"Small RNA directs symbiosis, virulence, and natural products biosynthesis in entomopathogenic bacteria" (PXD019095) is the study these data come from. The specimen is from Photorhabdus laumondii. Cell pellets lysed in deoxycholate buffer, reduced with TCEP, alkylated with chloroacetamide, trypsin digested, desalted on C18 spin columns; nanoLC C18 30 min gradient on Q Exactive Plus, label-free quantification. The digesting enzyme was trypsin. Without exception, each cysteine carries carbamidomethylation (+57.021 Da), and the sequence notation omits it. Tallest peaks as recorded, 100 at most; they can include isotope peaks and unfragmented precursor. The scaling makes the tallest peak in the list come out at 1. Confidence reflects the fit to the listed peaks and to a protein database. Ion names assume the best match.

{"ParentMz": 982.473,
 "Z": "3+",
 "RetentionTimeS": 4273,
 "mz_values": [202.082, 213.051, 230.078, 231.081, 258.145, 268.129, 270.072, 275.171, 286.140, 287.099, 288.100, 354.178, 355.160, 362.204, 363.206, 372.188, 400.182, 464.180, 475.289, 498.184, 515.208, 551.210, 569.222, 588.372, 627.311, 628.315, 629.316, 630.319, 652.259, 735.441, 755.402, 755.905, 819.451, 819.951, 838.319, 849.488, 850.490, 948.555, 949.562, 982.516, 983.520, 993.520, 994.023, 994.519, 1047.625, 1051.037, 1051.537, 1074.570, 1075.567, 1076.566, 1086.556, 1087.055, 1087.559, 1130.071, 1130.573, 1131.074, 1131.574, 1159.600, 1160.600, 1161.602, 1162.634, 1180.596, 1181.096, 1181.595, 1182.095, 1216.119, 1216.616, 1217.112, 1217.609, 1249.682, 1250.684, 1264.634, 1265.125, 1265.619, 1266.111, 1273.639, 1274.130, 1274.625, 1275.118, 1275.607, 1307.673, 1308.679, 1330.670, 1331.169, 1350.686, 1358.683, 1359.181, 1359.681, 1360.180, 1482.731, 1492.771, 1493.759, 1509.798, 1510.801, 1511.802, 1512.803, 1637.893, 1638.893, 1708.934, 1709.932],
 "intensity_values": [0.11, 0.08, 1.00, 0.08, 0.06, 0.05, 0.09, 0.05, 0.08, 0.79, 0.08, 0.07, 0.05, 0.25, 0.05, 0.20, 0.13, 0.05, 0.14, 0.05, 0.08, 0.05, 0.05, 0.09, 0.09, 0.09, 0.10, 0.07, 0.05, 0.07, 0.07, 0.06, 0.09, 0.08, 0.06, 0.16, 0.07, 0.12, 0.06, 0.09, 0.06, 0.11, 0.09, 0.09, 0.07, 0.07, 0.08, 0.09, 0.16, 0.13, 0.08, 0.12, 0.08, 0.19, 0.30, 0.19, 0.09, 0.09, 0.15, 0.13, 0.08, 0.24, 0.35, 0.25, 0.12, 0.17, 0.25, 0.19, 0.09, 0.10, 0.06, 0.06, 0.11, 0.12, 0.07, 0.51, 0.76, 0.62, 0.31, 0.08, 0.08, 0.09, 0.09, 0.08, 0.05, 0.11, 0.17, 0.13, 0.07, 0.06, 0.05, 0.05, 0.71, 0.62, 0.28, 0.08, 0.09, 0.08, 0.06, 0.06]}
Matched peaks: y2 +QK 275.171; y3 +S 362.204; y4 +L 475.289; y5 +L 588.372; y6 +F 735.441; y7 +N 849.488; y8 +V 948.555; y9 +V 1047.625; y11 +SD 1249.682; y13 +PY 1509.798; y13++ 755.402; y14 +K 1637.893; y14++ 819.451; y15 +A 1708.934; y17++ +NY 993.520; y18++ +D 1051.037; y19++ +A 1086.556; y20++ +S 1130.071; y21++ +T 1180.596; y22++ +A 1216.119; y25++ +GID 1358.683; b2 +ND 230.078; b3 +G 287.099; b4 +I 400.182; b5 +D 515.208; y2-NH3 258.145; y13-NH3 1492.771; b2-NH3 213.051; b3-NH3 270.072; b5-NH3 498.184; b6-NH3 569.222; a2 202.082; a4 372.188; internal DGI 286.140; internal YAK 363.206; internal ADNY 464.180; b2 isotope 231.081; b3 isotope 288.100; y13++ isotope 755.905; y14++ isotope 819.951; y7 isotope 850.490; y8 isotope 949.562; y17++ isotope 994.023; y17++ 2nd isotope 994.519; y18++ isotope 1051.537; y19++ isotope 1087.055; y19++ 2nd isotope 1087.559; y20++ isotope 1130.573; y20++ 2nd isotope 1131.074; y20++ 3rd isotope 1131.574; y21++ isotope 1181.096; y21++ 2nd isotope 1181.595; y21++ 3rd isotope 1182.095; y22++ isotope 1216.616; y22++ 2nd isotope 1217.112; y22++ 3rd isotope 1217.609; y11 isotope 1250.684; y25++ isotope 1359.181; y25++ 2nd isotope 1359.681; y25++ 3rd isotope 1360.180; y13-NH3 isotope 1493.759; y13 isotope 1510.801; y13 2nd isotope 1511.802; y13 3rd isotope 1512.803; y14 isotope 1638.893; y15 isotope 1709.932
ID: NDGIDATSADNYAKPYSDVVNFLLSQK [0.90]
Modified residues: none | Calculated mass: 2944.4090 Da | Explained intensity: 68% | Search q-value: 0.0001 | Source protein: Thiol:disulfide interchange protein (dsbA, A0A6L9JK43) | Species: Photorhabdus laumondii | Observed mass: 2944.397 Da